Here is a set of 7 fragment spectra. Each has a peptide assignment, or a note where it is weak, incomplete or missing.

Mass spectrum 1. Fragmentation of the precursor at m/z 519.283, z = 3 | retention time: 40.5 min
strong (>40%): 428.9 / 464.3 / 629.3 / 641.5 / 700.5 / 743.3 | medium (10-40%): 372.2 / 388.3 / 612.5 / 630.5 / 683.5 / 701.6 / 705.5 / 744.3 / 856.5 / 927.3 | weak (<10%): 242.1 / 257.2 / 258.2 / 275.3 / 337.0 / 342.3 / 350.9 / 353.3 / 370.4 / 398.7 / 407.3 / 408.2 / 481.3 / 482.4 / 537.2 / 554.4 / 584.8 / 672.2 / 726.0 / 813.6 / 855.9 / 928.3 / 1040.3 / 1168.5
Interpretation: (cam)-IEDEQALALQLQK
Assignment confidence: likely, 70%
Competing matches: another sequence or form (unlikely, 30%)
Fragment matches:
257.2	y2-18
258.2	y2-17
275.3	y2
350.9	y6(2+)
370.4	y3-18
372.2	b6(2+)
388.3	y3
407.3	y7(2+)
428.9	b7(2+)
464.3	b8(2+)
584.8	b10(2+)
612.5	y5-17
629.3	y5
630.5	y5 13C
641.5	b11(2+)
672.2	b5
700.5	y6
701.6	y6 13C
705.5	b12(2+)
743.3	b6
744.3	b6 13C
813.6	y7
856.5	b7
927.3	b8
928.3	b8 13C
1168.5	b10

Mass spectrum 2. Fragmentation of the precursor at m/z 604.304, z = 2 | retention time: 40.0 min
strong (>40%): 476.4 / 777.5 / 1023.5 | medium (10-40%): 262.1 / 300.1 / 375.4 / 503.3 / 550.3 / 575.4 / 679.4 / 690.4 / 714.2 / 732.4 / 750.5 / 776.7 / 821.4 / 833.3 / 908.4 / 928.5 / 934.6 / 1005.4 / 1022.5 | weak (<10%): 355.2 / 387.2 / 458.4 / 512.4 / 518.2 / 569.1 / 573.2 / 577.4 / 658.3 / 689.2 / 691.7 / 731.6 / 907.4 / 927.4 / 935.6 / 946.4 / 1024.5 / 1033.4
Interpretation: AIDMSN(deam)VTLSR
Assignment confidence: confident, 99%
Mods: deamidation on N6 | Protein match: Ryanodine receptor 2 (Ryr2, E9Q401) | Residues whose order the peaks leave open: none
Fragment matches:
262.1	y2
300.1	b3
375.4	y3
458.4	y4-18
476.4	y4
512.4	y9(2+)
518.2	b5
569.1	y10(2+)
575.4	y5
690.4	y6
714.2	b7-18
732.4	b7
777.5	y7
833.3	b8
908.4	y8
928.5	b9-18
946.4	b9
1023.5	y9
1024.5	y9 13C
1033.4	b10

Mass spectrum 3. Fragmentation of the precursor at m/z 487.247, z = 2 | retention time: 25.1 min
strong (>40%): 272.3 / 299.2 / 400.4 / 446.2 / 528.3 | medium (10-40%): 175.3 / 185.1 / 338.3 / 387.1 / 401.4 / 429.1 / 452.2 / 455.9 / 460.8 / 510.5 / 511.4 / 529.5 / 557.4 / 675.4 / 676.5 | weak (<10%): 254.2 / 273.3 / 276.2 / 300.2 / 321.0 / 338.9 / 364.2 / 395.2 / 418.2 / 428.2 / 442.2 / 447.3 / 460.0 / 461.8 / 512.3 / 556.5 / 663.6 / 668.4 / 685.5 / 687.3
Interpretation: SPNFQQPR
Assignment confidence: confident, 99%
Mods: none | Protein match: Myosin-7B (Myh7b, A2AQP0) | Residues whose order the peaks leave open: S1-P2
Fragment matches:
175.3	y1
185.1	b2
254.2	y2-18
272.3	y2
299.2	b3
338.3	y5(2+)
395.2	y6(2+)
400.4	y3
401.4	y3 13C
418.2	a4
428.2	b4-18
429.1	b4-17
446.2	b4
447.3	b4 13C
528.3	y4
529.5	y4 13C
557.4	b5-17
675.4	y5
676.5	y5 13C
685.5	b6-17

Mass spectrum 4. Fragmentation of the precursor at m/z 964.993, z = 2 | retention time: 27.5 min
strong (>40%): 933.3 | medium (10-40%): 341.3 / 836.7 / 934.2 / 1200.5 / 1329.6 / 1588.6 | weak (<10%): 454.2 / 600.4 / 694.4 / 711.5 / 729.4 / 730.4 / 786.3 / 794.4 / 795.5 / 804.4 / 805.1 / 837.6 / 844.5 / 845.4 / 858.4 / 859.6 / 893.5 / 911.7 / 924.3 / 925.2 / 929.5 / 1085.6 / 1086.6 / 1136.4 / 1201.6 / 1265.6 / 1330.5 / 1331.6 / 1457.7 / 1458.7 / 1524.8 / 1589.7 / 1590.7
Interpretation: (cam)-TVTIKEDQVM(ox)QQNPPK
Assignment confidence: likely, 70%
Competing matches: another sequence or form (unlikely, 30%)
Fragment matches:
341.3	y3
454.2	b4-18
600.4	b5
694.4	y6-17
836.7	y14(2+)
844.5	b7
845.4	b7 13C
858.4	y7
1085.6	y9
1086.6	y9 13C
1200.5	y10
1329.6	y11
1330.5	y11 13C
1588.6	b13
1589.7	b13 13C

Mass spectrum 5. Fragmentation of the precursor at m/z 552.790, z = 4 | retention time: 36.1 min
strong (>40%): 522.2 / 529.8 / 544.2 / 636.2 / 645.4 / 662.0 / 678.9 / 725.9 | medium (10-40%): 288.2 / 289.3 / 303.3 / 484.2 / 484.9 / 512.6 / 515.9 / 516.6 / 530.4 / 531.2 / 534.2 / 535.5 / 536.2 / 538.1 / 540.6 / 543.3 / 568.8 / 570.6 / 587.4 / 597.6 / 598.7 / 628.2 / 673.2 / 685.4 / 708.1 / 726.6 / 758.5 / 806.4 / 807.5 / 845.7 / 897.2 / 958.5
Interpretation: (cam)-KKHADSVAELGEQIDNLQR
Assignment confidence: possible, 40%
Competing matches: KKH(cam)ADSVAELGEQIDNLQR (unlikely, 15%); another sequence or form (possible, 45%)
The peaks do not settle the modification site.
Fragment matches (first sequence):
303.3	y2
512.6	b9(2+)
522.2	b14(3+) or b4
530.4	y4
568.8	b10(2+)
597.6	b11(2+)
636.2	b17(3+)
645.4	y5
662.0	b12(2+)
678.9	b18(3+)
725.9	b13(2+)
758.5	y6
897.2	b16(2+)

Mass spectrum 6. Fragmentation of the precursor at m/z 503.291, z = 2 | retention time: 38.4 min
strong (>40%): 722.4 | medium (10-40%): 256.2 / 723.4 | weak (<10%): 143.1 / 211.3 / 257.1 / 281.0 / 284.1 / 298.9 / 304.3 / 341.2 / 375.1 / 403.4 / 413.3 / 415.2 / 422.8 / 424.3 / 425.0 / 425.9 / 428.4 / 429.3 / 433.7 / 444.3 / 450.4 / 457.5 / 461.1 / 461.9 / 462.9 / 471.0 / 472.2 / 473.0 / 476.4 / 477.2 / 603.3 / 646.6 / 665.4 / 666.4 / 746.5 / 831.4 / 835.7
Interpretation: (cam)-IIGYVVER
Assignment confidence: probable, 85%
Competing matches: another sequence or form (unlikely, 15%)
Mods: carbamidomethylation on the N-terminus | Protein match: Titin (Ttn, A2ASS6) | Residues whose order the peaks leave open: Y4-V5, E7-R8
Fragment matches:
143.1	a1
256.2	a2
284.1	b2
304.3	y2
341.2	b3
403.4	y3
603.3	b5
665.4	y5
666.4	y5 13C
722.4	y6
723.4	y6 13C
835.7	y7

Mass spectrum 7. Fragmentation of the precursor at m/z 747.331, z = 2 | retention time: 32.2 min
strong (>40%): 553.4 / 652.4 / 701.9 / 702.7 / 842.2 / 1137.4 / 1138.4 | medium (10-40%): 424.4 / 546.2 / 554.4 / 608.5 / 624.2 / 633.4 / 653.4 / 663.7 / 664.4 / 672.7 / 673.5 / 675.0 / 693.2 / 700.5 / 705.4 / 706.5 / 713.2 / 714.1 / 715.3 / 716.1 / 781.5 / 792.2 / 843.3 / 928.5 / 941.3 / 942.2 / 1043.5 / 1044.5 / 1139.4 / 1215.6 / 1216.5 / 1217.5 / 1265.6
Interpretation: VEKPVVEM(ox)DGDEM
Assignment confidence: confident, 99%
Mods: oxidation on M8 | Protein match: Isocitrate dehydrogenase [NADP], mitochondrial (Idh2, P54071) | Residues whose order the peaks leave open: V1-E2, P4-V5, G10-D11, E12-M13
Fragment matches:
553.4	b5
554.4	b5 13C
608.5	b11(2+)
633.4	y11(2+)
652.4	b6
653.4	b6 13C
713.2	y6
714.1	y6 13C
781.5	b7
842.2	y7
843.3	y7 13C
928.5	b8
941.3	y8
942.2	y8 13C
1043.5	b9
1044.5	b9 13C
1137.4	y10
1138.4	y10 13C
1215.6	b11
1216.5	b11 13C
1265.6	y11

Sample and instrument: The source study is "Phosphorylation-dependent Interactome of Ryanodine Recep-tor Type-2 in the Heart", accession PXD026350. The sample originates from Mus musculus. Sample details: material: heart ventricle lysate; treatment: anti-RyR2 antibody. The digesting enzyme was trypsin. The instrument was LTQ Orbitrap Discovery, and the fragmentation method was CID. Fragment m/z values are accurate only to about 0.5.